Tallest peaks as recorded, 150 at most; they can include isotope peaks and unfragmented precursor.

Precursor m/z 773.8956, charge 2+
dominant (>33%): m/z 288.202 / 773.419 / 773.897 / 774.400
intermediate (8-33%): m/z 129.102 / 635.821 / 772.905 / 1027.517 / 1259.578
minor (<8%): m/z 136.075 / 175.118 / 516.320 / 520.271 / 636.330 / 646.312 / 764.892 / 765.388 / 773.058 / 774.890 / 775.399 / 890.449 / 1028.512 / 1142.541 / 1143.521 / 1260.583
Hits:
1. YLKDHDTTGLDIR - 99%
Monoisotopic mass: 1545.7787 Da | Error: -1.3 ppm | Share of listed intensity explained: 64% | Cleavages seen: 7 of 12 | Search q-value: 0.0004 | Protein match: Isocitrate dehydrogenase [NADP] (idh, Q88FS1) | Observed mass: 1545.777 Da | Stretches of unproven order: Y1-L2, D6-G9, L10-D11
Assigned peaks:
- p++ isotope, 774.400
- p++, 773.897
- y2, 288.202
- b11, 1259.578
- y11++, 635.821
- y9, 1027.517
- p-H2O++, 764.892
- y10, 1142.541
- y1, 175.118
- b11 isotope, 1260.583
- b4, 520.271
- Imm-Y, 136.075
- y8, 890.449
- y9 isotope, 1028.512
- y4, 516.320
- p-H2O++ isotope, 765.388

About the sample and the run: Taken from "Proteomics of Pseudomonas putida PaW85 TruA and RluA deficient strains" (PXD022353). Organism of origin: Pseudomonas putida KT2440. Sample conditions: strain: PaW85 (KT2440 isogenic); material: whole cells; genotype: wild type; medium: M9 glucose + casamino acids; time: mid-log phase. The proteins were cleaved with trypsin. The instrument in this experiment was LTQ Orbitrap XL.